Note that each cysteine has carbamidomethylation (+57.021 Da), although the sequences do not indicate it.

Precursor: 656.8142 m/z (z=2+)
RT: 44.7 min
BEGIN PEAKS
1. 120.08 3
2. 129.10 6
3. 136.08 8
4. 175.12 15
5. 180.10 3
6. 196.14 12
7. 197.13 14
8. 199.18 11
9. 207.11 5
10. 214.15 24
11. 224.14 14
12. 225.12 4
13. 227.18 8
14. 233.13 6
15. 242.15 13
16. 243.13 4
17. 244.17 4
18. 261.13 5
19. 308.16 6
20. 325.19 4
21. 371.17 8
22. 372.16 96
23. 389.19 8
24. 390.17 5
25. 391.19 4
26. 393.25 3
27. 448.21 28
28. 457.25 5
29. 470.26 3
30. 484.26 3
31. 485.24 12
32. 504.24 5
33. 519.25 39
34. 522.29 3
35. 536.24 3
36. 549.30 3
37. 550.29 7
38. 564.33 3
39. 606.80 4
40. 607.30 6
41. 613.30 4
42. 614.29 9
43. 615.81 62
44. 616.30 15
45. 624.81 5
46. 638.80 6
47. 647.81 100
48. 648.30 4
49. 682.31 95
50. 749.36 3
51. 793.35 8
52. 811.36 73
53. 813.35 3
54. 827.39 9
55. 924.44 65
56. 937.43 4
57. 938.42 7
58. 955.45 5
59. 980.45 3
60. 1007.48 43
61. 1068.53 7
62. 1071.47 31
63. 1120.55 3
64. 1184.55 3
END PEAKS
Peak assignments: {"y1 +R": 175.12, "y3 +SE": 391.19, "y4 +G": 448.21, "y5 +A": 519.25, "y6 +Y": 682.31, "y7 +E": 811.36, "y8 +L": 924.44, "y9 +M[Oxidation]": 1071.47, "y9^2": 536.24, "y10 +L": 1184.55, "b2 +QL": 242.15, "b3 +M[Oxidation]": 389.19, "y7-H2O": 793.35, "y9-CH4SO": 1007.48, "y9-CH4SO^2": 504.24, "y10-CH4SO": 1120.55, "b2-H2O": 224.14, "b2-NH3": 225.12, "b3-CH4SO": 325.19, "b3-H2O": 371.17, "b3-NH3": 372.16, "b4-H2O": 484.26, "b4-NH3": 485.24, "b5-H2O": 613.30, "b5-NH3": 614.29, "a2": 214.15, "prec-CH4SO^2": 624.81, "prec-H2O^2": 647.81, "prec-NH3^2": 648.30, "internal LM[Oxidation]-CO": 233.13, "internal LE": 243.13, "internal LM[Oxidation]": 261.13, "internal M[Oxidation]LE": 390.17, "immonium Y": 136.08}
Peptide call: QLM[Oxidation]LEYAGSER - high, 99%
PTMs: oxidation on M3
Theoretical neutral mass: 1311.6129 Da
Intensity explained: 76%
Backbone bonds with an ion: 9 of 10
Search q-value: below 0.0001
Order not fixed by the main ion series: S9-E10

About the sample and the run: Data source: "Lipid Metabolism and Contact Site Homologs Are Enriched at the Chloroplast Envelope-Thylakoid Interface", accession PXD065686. Material from Lathyrus oleraceus was analysed. Sample conditions: material: chloroplast membrane fraction; extract: sucrose gradient membrane fraction, in-gel tryptic digest. Enzymatic digestion was performed using trypsin. Instrument for these spectra: Orbitrap Eclipse.